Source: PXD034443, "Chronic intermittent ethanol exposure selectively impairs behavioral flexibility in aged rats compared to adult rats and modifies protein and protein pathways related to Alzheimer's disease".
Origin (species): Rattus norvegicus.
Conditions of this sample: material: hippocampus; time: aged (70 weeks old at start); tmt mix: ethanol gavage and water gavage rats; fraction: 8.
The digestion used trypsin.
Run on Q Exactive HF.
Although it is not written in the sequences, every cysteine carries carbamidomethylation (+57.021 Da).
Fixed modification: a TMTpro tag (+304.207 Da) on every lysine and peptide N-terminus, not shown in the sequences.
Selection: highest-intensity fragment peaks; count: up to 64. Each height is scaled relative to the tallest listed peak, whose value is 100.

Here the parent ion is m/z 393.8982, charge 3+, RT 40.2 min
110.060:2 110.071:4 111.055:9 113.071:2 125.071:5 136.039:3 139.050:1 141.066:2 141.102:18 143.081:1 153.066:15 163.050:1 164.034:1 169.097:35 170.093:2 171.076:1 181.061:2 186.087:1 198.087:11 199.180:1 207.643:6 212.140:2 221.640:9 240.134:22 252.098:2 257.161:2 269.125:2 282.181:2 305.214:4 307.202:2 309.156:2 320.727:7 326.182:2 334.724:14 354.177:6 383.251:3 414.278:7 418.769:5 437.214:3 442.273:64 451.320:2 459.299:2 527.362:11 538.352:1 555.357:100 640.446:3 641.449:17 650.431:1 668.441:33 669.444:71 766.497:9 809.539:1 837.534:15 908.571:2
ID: not identified
Measured neutral mass: 1178.673 Da